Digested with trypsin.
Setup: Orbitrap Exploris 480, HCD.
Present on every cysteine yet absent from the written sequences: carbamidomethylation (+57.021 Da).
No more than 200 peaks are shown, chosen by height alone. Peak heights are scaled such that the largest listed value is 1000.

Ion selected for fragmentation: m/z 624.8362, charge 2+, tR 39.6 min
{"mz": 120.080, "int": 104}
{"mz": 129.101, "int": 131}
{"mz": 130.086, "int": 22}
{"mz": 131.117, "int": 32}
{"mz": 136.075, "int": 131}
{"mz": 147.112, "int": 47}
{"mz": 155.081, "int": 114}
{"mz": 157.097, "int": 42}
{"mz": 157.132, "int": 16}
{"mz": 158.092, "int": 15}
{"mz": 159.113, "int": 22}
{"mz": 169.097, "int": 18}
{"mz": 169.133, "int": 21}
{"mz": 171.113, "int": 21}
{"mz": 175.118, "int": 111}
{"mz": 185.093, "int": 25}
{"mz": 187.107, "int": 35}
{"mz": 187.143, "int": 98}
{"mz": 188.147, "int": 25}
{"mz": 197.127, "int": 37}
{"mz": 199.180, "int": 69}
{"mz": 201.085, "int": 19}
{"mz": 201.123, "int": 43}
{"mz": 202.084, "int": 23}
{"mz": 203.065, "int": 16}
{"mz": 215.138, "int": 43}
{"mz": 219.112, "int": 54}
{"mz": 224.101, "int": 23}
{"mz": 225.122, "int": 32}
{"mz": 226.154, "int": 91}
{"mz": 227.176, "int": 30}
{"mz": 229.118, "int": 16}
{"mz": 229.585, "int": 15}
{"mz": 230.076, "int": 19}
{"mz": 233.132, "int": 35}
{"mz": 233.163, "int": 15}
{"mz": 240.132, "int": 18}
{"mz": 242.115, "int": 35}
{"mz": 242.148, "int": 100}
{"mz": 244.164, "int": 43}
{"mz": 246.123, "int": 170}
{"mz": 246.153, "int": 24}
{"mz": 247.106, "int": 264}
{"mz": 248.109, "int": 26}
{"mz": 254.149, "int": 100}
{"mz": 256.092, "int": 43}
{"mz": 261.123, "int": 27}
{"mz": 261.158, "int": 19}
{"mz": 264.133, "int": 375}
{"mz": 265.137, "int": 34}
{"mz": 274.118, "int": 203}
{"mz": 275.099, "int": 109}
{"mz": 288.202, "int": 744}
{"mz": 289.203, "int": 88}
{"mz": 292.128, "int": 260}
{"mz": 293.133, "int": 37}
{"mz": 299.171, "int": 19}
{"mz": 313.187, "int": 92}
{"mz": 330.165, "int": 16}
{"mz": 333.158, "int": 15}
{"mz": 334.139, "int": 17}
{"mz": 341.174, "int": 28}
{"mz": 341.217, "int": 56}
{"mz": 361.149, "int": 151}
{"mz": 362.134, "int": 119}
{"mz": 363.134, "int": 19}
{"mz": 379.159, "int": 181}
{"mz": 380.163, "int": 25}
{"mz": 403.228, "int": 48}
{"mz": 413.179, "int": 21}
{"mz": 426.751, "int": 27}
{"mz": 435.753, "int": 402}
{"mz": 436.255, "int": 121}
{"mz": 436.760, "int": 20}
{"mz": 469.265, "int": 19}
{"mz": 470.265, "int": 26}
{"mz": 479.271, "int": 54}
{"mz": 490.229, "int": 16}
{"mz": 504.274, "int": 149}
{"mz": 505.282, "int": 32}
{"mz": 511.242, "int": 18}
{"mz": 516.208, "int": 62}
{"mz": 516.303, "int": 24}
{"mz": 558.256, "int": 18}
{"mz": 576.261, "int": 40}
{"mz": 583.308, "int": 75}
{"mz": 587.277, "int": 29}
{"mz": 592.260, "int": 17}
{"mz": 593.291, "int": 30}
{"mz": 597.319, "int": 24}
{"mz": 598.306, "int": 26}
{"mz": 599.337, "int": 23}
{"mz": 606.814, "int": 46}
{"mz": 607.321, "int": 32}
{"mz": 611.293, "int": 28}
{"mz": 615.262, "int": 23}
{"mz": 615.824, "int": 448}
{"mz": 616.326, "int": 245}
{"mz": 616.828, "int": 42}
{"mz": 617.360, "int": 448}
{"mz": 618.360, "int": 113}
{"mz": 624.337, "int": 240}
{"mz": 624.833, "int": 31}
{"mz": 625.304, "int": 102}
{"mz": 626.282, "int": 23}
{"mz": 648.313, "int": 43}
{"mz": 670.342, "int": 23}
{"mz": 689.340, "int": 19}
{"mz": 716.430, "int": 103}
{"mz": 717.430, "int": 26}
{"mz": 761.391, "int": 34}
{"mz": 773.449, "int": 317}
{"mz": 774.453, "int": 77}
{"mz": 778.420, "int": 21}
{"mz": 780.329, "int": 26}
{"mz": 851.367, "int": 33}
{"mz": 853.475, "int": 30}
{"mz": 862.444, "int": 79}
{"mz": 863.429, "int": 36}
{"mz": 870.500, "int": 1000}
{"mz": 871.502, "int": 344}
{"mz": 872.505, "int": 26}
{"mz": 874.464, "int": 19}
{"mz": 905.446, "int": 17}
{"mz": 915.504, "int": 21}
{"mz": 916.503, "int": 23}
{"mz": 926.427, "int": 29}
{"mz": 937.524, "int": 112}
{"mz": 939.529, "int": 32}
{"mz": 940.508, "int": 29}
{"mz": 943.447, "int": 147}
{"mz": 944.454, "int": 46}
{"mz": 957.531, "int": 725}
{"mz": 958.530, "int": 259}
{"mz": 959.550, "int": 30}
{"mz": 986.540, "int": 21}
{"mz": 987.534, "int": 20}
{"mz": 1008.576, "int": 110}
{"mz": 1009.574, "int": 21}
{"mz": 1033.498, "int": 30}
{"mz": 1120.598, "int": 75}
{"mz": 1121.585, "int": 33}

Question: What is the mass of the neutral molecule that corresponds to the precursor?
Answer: It comes to 1247.658 Da, via (m/z − 1.00728) × 2.

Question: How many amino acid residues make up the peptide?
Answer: The peptide is 11 residues long.

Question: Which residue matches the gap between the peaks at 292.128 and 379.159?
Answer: The spacing of 87.031 matches serine (S), whose residue mass is 87.032.

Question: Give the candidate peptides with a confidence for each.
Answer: QYSPGVLTDLR
Probability: 90%

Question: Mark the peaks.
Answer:
175.118: y1
288.202: y2
403.228: y3
504.274: y4
617.360: y5
716.430: y6
773.449: y7
870.500: y8
435.753: y8 2+
957.531: y9
479.271: y9 2+
1120.598: y10
292.128: b2
379.159: b3
158.092: y1-NH3
853.475: y8-NH3
426.751: y8-H2O 2+
939.529: y9-H2O
940.508: y9-NH3
470.265: y9-H2O 2+
274.118: b2-H2O
275.099: b2-NH3
361.149: b3-H2O
362.134: b3-NH3
516.208: b5-NH3
943.447: b9-H2O
264.133: a2
615.824: prec-H2O 2+
624.833: prec 2+
129.101: internal GV-CO
155.081: internal PG
157.097: internal GV
185.093: internal SP
187.143: internal LT-CO
197.127: internal LT-H2O
201.123: internal DL-CO
215.138: internal LT
224.101: internal SPG-H2O
229.118: internal DL
242.115: internal SPG
254.149: internal PGV
330.165: internal LTD
583.308: internal PGVLTD
136.075: Y immonium
188.147: internal LT-CO M+1
265.137: a2 M+1
289.203: y2 M+1
293.133: b2 M+1
363.134: b3-NH3 M+1
380.163: b3 M+1
436.255: y8 2+ M+1
436.760: y8 2+ M+2
505.282: y4 M+1
616.326: prec-H2O 2+ M+1
616.828: prec-H2O 2+ M+2
618.360: y5 M+1
717.430: y6 M+1
774.453: y7 M+1
871.502: y8 M+1
872.505: y8 M+2
944.454: b9-H2O M+1
958.530: y9 M+1

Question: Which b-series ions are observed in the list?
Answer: b2 and b3.

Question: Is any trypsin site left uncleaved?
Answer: There are none.